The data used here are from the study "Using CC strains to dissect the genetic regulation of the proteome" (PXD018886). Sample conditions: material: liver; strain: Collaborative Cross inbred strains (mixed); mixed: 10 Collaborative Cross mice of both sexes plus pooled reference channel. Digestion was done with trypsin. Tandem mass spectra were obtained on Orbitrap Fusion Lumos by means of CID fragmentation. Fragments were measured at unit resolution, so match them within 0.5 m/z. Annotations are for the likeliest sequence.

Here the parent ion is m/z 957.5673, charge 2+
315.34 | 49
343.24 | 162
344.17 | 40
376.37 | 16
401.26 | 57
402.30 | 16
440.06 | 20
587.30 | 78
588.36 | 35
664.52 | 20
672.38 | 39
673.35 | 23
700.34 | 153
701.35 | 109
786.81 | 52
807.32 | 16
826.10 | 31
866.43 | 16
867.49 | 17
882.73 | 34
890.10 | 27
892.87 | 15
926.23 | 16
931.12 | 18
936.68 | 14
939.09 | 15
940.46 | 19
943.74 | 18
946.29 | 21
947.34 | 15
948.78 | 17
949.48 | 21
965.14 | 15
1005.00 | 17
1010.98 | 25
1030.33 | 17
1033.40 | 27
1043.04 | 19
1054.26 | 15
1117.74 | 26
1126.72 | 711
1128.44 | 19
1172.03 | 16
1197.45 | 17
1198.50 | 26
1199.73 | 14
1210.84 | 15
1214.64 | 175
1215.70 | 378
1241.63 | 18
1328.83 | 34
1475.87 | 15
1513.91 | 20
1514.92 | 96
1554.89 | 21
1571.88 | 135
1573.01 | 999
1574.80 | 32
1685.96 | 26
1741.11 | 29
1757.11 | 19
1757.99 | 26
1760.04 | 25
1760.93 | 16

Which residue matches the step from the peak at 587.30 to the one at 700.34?
The observed gap, 113.04, agrees with the residue mass of leucine or isoleucine (L/I), 113.08.

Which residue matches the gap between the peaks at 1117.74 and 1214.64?
With a residue mass of 97.05, proline (P) matches the gap of 96.90.

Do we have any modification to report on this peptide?
Yes, it has a TMT 6/10/11-plex tag on the N-terminus.

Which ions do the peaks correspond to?
y3 +ILR (401.26), y10 (1117.74), y11 +P (1214.64), y14 +PFL (1571.88), b1 +(tmt)-L (343.24), b3 +PF (587.30), b4 +L (700.34), y14-NH3 (1554.89), a1 (315.34), a4 (672.38), y3 13C (402.30), b3 13C (588.36)

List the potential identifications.
(tmt)-LPFLPSSNLSLDILR - 0.99

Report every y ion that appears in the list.
y3, y10, y11 and y14.

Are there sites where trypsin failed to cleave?
It has none.

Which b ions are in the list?
b1, b3 and b4.

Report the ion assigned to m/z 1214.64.
Ion y11 is the peak at m/z 1214.64: the last 11 residues (PSSNLSLDILR), charge 1+.